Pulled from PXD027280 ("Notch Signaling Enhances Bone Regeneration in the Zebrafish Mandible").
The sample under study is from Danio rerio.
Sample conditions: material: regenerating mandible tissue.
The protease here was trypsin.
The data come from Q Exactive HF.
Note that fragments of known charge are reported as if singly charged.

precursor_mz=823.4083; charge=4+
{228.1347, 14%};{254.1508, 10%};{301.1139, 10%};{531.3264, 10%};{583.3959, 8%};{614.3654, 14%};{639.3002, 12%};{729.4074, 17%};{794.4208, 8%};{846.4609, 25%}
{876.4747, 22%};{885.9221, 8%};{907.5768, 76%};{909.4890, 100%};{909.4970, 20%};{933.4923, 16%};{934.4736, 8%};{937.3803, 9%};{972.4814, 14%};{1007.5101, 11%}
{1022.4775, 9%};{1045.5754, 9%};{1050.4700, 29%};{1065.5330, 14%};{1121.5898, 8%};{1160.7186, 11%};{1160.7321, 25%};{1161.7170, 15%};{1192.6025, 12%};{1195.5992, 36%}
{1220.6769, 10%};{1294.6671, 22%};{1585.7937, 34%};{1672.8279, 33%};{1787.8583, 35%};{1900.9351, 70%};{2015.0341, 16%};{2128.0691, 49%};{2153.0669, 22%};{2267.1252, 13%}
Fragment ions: {"531.33": "y5", "846.46": "y8 +SEV", "933.49": "y9 +S", "1195.60": "y11 +DF", "1294.67": "y12 +V", "1585.79": "y15 +PGH", "1672.83": "y16 +S", "1787.86": "y17 +D", "1900.94": "y18 +I", "1007.51": "y19 2+ +L", "2128.07": "y20 +N", "937.38": "b8", "1050.47": "b9 +L", "639.30": "b11 2+ +IN", "885.92": "y17-NH3 2+", "1022.48": "a9", "228.13": "internal IN"}
Proposed peptide: QC[Carbamidomethyl]K[Carbamidomethyl]DGSGFLINLIDSPGHVDFSSEVTAALR [20%]; or QC[Carbamidomethyl]KD[Carbamidomethyl]GSGFLINLIDSPGHVDFSSEVTAALR [10%]; or [Carbamidomethyl]-QC[Carbamidomethyl]KDGSGFLINLIDSPGHVDFSSEVTAALR [5%]; or anything else [65%]
These differ only in where the modification sits.
Precursor neutral mass: 3289.604 Da